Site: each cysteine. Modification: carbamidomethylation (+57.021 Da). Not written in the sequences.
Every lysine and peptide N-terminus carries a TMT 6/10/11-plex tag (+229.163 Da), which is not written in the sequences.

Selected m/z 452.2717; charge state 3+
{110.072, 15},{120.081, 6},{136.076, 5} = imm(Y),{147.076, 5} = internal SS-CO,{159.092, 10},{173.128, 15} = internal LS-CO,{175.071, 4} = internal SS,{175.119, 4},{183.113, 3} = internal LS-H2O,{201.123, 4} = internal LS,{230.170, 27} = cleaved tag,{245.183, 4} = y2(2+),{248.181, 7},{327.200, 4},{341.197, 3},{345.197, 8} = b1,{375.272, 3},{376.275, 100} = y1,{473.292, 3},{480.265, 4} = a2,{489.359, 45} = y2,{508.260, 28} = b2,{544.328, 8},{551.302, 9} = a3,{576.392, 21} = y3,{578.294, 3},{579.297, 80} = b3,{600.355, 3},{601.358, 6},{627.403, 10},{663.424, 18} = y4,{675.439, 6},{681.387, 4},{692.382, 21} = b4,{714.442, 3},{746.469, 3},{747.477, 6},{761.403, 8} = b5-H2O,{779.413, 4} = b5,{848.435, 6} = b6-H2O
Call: DYALSSLK
Confidence: 0.99
Modifications: only the fixed ones | Precursor mass error: +1.7 ppm | Intensity explained: 80% | Bond coverage: 7 of 7 | Precursor neutral mass: 1353.793 Da | Residues the ladder does not order: none

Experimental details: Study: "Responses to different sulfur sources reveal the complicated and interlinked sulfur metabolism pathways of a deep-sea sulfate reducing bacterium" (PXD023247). The origin of the sample is Oceanidesulfovibrio marinus. Experimental condition: run type: fraction series; strain: CS1; material: cells. The digestion used trypsin. Acquisition: HCD on Q Exactive Plus.